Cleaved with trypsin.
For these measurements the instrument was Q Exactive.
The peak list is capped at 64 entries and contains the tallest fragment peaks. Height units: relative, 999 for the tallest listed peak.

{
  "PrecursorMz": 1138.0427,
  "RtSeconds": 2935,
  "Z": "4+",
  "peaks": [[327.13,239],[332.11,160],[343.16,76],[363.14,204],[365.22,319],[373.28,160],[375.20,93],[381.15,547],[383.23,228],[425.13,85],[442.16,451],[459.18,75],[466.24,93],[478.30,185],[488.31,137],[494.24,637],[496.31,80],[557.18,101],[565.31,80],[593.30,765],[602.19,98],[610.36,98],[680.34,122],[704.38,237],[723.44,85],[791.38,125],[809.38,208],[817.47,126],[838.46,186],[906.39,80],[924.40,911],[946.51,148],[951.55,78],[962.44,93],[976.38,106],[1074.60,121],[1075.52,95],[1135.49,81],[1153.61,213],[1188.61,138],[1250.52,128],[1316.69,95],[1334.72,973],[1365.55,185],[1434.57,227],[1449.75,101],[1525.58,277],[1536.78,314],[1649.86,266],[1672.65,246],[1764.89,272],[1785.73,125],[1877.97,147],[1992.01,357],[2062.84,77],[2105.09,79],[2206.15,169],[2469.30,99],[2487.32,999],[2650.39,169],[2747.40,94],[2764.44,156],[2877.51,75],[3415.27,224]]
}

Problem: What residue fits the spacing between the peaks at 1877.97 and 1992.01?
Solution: Gap of 114.04 observed, consistent with residue mass 114.04 for asparagine (N).

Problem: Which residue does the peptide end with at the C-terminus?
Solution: K, lysine.

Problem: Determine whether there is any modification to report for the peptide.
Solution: Yes. To report: carbamidomethylation on C13.

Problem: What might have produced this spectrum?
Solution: NEHLVSEDPNDDC(cam)FINYPLATINLDISDPYKEISEDLIK (0.99)

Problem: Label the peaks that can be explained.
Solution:
- y3, 373.28
- y4, 488.31
- y6, 704.38
- y7, 817.47
- y8, 946.51
- y9, 1074.60
- y11, 1334.72
- y12, 1449.75
- y13, 1536.78
- y14, 1649.86
- y15, 1764.89
- y16, 1877.97
- y17, 1992.01
- y18, 2105.09
- y19, 2206.15
- y22, 2487.32
- y23, 2650.39
- y24, 2764.44
- y25, 2877.51
- b3, 381.15
- b4, 494.24
- b5, 593.30
- b6, 680.34
- b7, 809.38
- b8, 924.40
- b10, 1135.49
- b11, 1250.52
- b12, 1365.55
- b13, 1525.58
- b14, 1672.65
- b15, 1785.73
- b17, 2062.84
- y22-H2O, 2469.30
- y24-NH3, 2747.40
- b3-H2O, 363.14
- b8-H2O, 906.39
- a4, 466.24
- a5, 565.31
- DPN internal, 327.13
- SED internal, 332.11
- NLD internal, 343.16
- FIN internal, 375.20
- PLAT internal, 383.23
- DPND internal, 442.16
- PLATI internal, 496.31
- PNDDC(cam) internal, 602.19
- PLATIN internal, 610.36

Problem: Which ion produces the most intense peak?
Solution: Peak at m/z 2487.32, assigned y22: the last 22 residues (PLATINLDISDPYKEISEDLIK), charge 1+.

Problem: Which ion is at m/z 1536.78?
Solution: m/z 1536.78 corresponds to y13, i.e. the last 13 residues (SDPYKEISEDLIK), charge 1+.

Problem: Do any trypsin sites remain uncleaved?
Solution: Missed cleavages: 1; C-terminal to K31.